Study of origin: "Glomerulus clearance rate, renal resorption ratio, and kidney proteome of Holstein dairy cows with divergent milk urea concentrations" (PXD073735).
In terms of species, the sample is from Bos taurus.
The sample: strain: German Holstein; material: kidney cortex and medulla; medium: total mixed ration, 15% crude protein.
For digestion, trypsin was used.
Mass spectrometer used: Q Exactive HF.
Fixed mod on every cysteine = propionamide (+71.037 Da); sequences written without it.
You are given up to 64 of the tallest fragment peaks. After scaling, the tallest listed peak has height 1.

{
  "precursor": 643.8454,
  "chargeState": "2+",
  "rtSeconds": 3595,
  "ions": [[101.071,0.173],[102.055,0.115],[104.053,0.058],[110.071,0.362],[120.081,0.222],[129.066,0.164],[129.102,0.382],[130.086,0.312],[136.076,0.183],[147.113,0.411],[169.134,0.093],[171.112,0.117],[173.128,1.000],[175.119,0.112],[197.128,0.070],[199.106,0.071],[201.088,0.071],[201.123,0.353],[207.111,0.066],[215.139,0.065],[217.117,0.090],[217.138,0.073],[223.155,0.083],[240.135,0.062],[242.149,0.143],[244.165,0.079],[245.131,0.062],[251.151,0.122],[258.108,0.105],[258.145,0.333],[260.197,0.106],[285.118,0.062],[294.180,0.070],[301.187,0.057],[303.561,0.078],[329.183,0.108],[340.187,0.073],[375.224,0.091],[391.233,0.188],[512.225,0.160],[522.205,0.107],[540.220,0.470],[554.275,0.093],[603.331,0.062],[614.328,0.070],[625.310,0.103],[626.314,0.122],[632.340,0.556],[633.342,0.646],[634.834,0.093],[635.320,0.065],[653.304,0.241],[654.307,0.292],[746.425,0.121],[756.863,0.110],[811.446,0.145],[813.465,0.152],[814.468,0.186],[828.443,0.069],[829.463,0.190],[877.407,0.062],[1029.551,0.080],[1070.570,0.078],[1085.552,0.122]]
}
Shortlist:
1. SLGAEP(+15.99)LEVDLK | 70%
2. another sequence or form | 30%
Assignments: y1 147.113; y2 260.197; y3 375.224; y5 603.331; y7 829.463; y9 1029.551; b2 201.123; b3 258.145; b4 329.183; y1-H2O 129.102; y1-NH3 130.086; y7-H2O 811.446; b3-H2O 240.135; a2 173.128; a4 301.187; prec-H2O 2+ 634.834; int. LGA 242.149; int. GAE 258.108; imm. E 102.055